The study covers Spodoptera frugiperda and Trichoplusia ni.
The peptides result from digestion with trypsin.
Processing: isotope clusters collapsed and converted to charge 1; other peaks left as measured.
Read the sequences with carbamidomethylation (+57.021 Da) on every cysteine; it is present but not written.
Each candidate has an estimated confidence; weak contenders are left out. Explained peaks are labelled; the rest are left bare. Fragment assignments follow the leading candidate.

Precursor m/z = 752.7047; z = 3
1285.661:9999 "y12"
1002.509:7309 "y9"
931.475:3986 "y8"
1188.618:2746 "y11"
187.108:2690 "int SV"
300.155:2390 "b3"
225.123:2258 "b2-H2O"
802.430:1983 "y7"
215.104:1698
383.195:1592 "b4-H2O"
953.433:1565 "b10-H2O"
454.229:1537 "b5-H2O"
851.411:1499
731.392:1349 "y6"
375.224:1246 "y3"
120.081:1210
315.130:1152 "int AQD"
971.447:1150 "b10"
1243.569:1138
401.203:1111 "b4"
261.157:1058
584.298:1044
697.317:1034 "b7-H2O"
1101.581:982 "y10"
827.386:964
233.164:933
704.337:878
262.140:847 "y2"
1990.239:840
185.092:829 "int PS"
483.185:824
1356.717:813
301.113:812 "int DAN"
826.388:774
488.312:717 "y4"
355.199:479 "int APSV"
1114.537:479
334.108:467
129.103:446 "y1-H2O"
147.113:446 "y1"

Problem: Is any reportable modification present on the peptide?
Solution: Yes, namely acetylation on the N-terminus.

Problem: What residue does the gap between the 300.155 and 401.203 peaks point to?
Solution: Observed 101.048, residue mass 101.048, matched to threonine (T).

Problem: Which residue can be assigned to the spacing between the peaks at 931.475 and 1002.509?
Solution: Here the gap is 71.034, a match for alanine (A) with its residue mass of 71.037.

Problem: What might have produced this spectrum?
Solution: (+42.01)-SLGTAQDANAPSVAEANELLDK, 99%

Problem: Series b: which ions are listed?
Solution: b3, b4 and b10.

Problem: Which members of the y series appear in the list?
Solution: y1, y2, y3, y4, y6, y7, y8, y9, y10, y11 and y12.

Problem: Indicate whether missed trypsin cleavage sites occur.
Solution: Missed sites: 0.